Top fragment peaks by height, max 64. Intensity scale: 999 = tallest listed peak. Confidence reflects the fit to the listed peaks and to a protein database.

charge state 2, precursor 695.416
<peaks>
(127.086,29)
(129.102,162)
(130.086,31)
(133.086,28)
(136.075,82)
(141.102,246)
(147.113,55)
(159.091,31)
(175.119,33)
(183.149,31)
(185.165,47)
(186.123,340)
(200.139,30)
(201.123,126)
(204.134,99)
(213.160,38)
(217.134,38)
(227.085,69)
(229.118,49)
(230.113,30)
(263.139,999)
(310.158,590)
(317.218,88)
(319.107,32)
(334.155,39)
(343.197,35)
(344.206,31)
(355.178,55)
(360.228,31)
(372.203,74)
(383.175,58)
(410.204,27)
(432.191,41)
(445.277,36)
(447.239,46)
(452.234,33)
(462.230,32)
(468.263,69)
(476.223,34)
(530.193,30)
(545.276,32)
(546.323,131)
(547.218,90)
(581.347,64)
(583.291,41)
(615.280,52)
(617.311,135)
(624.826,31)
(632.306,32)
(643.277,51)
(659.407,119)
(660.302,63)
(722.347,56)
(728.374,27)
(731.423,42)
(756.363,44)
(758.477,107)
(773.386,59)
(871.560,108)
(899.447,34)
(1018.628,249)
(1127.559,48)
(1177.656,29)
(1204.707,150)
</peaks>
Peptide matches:
1. (cam)-KWFLVITQLGK (likely)
2. K(cam)WFLVITQLGK (long shot)
From protein: AT13539p (BcDNA:AT13539, Q9VPP7); Taxon: Drosophila melanogaster
Interpreted peaks, taking the likeliest candidate:
ion	m/z
b1	186.12
y9	1018.63
y1-H2O	129.10
y10	1204.71
y5	546.32
y6	659.41
y8	871.56
y7	758.48
y2	204.13
y3	317.22
b2	372.20
b2-NH3	355.18
y1	147.11
int. WFL	447.24
b5	731.42
y4	445.28
int. ITQ	343.20
imm. W	159.09
int. FLV	360.23
y1-NH3	130.09
a2	344.21

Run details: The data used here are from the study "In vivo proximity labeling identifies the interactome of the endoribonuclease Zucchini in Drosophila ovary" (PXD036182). This one is from Drosophila melanogaster. Conditions of this sample: material: ovary; genotype: transgenic Zucchini-TurboID; treatment: bait: Zucchini-TurboID; extract: streptavidin-enriched biotinylated peptides. Proteolytic enzyme: trypsin. Mass spectrometer: Orbitrap Eclipse. Fragmentation method: HCD.